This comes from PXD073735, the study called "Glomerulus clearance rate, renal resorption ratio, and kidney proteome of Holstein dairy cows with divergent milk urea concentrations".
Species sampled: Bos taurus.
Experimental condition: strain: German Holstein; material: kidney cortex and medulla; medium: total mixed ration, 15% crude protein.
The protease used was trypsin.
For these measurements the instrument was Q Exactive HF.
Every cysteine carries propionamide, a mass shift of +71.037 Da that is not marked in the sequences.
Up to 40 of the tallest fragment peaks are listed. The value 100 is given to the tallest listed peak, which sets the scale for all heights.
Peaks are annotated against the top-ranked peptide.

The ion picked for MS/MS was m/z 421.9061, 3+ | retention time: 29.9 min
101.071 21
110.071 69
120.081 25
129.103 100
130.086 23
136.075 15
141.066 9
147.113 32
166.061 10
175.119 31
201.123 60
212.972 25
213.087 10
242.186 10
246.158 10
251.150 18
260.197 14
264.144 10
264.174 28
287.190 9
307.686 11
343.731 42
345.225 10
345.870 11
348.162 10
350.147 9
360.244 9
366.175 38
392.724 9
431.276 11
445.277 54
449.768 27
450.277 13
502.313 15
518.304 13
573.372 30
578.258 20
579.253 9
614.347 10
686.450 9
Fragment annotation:
y1 +K	147.113
y2 +L	260.197
y4 +GQ	445.277
y5 +K	573.372
y5 2+	287.190
y6 +L	686.450
y6 2+	343.731
y8 2+ +PD	449.768
y9 2+ +H	518.304
y9 3+	345.870
b3 +DLH	366.175
b5 +PD	578.258
y1-H2O	129.103
y1-NH3	130.086
y2-H2O	242.186
b3-H2O	348.162
a2	201.123
int. PD	213.087
int. LH	251.150
int. HPD	350.147
Imm-Q	101.071
Imm-H	110.071
Candidate: DLHPDLKGQLK, 99%
Monoisotopic mass: 1262.6983 Da | Explained intensity: 71% | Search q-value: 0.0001 | Source protein: UDP-glucose ceramide glucosyltransferase-like 1 (UGGT1, A0AAA9TE87) | Residues: 292-302 | Species: Bos taurus | Measured neutral mass: 1262.696 Da | Order not shown by the fragments: D1-L2, P4-D5, G8-Q9